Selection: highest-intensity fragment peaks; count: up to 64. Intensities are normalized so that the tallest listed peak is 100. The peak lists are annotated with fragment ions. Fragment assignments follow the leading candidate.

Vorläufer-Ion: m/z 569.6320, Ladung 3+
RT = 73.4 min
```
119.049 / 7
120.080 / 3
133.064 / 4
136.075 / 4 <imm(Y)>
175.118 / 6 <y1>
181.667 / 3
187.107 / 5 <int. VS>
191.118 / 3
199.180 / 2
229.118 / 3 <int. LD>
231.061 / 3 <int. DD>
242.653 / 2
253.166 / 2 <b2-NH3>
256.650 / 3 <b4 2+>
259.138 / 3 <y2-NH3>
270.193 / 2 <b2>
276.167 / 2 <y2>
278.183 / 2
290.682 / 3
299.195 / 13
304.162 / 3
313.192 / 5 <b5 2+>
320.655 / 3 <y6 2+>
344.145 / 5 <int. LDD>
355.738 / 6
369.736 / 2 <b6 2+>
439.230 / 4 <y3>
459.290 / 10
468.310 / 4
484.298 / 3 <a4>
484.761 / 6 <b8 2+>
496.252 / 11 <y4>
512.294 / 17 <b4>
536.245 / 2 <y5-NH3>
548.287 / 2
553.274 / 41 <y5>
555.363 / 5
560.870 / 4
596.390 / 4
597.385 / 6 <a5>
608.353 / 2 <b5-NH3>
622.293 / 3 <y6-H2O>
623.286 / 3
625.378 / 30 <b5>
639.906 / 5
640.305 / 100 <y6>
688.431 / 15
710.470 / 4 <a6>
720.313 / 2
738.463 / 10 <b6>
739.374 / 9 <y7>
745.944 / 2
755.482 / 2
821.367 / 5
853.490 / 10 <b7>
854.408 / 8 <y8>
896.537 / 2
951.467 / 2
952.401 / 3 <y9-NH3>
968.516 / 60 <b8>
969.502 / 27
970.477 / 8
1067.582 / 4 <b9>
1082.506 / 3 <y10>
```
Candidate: LRNQLLDDVSGGYTR (prob. 0.99)
Modifications: none
Molecular formula: C72H119N23O25
Calculated mass: 1705.8747 Da
Precursor mass error: -0.3 ppm
Explained intensity: 72%
From protein: Aconitate hydratase A (acn, O53166)
Observed mass: 1705.874 Da
Order taken from the database: L1-R2, N3-Q4

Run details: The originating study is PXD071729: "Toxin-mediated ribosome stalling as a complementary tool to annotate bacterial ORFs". Organism: Mycobacterium tuberculosis H37Rv. Proteins were proteolysed with trypsin. Acquisition instrument: Orbitrap Eclipse.